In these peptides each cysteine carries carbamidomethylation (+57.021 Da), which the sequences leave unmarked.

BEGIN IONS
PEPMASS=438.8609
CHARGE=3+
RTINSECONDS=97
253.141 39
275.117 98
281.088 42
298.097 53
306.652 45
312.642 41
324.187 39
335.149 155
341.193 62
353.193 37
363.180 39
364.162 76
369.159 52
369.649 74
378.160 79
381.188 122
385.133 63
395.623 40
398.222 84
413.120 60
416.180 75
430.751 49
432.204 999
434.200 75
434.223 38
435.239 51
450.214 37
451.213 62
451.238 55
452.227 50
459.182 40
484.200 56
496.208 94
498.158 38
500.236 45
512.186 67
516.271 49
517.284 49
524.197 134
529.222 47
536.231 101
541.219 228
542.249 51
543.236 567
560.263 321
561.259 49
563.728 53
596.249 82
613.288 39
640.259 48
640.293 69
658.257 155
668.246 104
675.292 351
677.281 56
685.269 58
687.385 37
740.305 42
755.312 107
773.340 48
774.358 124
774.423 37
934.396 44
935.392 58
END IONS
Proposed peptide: KDHCAE(+14.02)QPCR (confidence 0.90)
Mods: methylation on E6 | Formula: C51H83N19O18S2 | Theoretical neutral mass: 1313.5605 Da | Matched intensity: 55% | Bonds covered: 6 of 9 | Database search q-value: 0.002 | Residues the ladder does not order: K1-D2, A5-E6, C9-R10
Peak assignments:
298.097: internal HC
335.149: y_2
353.193: a_3
363.180: b_3-H2O
364.162: b_3-NH3
369.159: b_6-H2O^2
369.649: b_6-NH3^2
378.160: b_6^2
381.188: b_3
432.204: y_3
459.182: y_7-NH3^2
524.197: b_4-NH3
536.231: y_8^2
541.219: b_4
542.249: y_4-H2O
543.236: y_4-NH3
560.263: y_4
755.312: b_6
774.358: y_6
934.396: y_7

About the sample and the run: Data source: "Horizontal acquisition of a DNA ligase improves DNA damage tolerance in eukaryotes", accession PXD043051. Sample species: Adineta vaga. Sample conditions: material: whole animal soluble protein extract. Digestion protease: trypsin. The spectra were recorded on timsTOF Pro.